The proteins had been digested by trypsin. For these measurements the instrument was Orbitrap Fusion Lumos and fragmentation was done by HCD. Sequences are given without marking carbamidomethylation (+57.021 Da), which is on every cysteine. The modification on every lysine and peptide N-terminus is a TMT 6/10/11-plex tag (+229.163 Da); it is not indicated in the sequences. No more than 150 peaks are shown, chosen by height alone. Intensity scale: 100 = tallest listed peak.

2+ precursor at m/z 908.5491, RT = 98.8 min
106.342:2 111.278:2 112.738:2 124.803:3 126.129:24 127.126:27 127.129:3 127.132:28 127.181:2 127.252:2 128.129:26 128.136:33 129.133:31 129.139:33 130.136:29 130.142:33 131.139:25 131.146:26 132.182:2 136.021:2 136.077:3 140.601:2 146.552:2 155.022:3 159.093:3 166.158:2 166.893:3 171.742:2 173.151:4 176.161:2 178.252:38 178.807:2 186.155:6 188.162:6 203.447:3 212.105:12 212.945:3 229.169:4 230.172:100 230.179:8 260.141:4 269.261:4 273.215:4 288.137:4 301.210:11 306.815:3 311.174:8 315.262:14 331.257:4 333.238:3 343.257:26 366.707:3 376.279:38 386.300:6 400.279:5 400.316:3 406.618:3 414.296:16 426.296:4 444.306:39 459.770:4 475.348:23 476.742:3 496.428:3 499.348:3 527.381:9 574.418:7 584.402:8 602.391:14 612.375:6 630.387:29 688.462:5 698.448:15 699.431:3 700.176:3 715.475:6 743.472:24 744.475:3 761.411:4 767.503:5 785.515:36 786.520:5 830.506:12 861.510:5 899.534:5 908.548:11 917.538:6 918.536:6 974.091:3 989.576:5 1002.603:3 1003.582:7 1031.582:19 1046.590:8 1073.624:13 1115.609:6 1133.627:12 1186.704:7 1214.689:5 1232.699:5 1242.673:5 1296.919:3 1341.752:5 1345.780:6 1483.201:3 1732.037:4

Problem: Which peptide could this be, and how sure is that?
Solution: LTWISSNPNVVK (confidence 99%)

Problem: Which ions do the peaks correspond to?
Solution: 376.279 [y1], 475.348 [y2], 574.418 [y3], 688.462 [y4], 785.515 [y5], 1073.624 [y8], 1186.704 [y9], 343.257 [b1], 444.306 [b2], 630.387 [b3], 743.472 [b4], 830.506 [b5], 917.538 [b6], 1031.582 [b7], 1242.673 [b9], 1341.752 [b10], 426.296 [b2-H2O], 612.375 [b3-H2O], 315.262 [a1], 602.391 [a3], 715.475 [a4], 1003.582 [a7], 1214.689 [a9], 908.548 [precursor^2+], 212.105 [internal-NP], 260.141 [internal-TW-CO], 288.137 [internal-TW], 311.174 [internal-PNV], 159.093 [imm(W)], 230.172 [intact tag], 126.129 [reporter ion], 127.126 [reporter ion], 127.129 [reporter ion], 127.132 [reporter ion], 128.129 [reporter ion], 128.136 [reporter ion], 129.133 [reporter ion], 129.139 [reporter ion], 130.136 [reporter ion], 130.142 [reporter ion], 131.139 [reporter ion], 131.146 [reporter ion], 744.475 [b4 isotope], 786.520 [y5 isotope], 918.536 [b6 isotope]